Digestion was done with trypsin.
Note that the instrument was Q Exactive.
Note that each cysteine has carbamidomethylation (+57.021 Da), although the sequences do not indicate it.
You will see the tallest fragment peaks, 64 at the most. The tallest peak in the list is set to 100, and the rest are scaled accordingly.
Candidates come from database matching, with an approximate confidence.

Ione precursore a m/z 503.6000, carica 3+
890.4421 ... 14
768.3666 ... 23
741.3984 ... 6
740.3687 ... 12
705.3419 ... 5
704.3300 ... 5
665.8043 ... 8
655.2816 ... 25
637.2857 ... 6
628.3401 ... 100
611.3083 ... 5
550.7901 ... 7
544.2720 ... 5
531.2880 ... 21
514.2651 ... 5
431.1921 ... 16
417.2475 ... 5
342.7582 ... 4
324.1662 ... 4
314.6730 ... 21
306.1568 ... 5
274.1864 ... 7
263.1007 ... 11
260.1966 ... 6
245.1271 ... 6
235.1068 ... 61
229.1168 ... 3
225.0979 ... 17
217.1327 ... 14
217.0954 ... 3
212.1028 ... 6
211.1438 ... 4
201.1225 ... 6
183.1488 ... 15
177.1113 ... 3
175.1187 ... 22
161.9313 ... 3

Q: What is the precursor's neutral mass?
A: A neutral mass of 1507.778 Da follows from (m/z − 1.00728) × 3.

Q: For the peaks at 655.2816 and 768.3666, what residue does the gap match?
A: They sit 113.0850 apart, and that matches leucine or isoleucine (L/I) (residue mass 113.0841).

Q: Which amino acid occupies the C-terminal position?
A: Arginine (R).

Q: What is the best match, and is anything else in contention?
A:
- SHPFEGILPNLER (prob. 0.99)

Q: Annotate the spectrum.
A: y1 175.1187, y3 417.2475, y4 531.2880, y5 628.3401, y5(2+) 314.6730, b2 225.0979, b6 655.2816, b7 768.3666, y4-NH3 514.2651, y5-NH3 611.3083, y5-NH3(2+) 306.1568, a7 740.3687, int(LP-CO) 183.1488, int(LP) 211.1438, int(PN) 212.1028, int(PF-CO) 217.1327, int(PF) 245.1271, int(PFEG) 431.1921, int(PFEGI) 544.2720

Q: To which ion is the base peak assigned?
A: m/z: 628.3401 | Ion: y5 | Description: the last 5 residues (PNLER), charge 1+

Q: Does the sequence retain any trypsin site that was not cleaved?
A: It has none.

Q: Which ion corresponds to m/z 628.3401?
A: The signal at m/z 628.3401 is annotated y5: the last 5 residues (PNLER), charge 1+.

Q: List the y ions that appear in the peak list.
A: y1, y3, y4 and y5.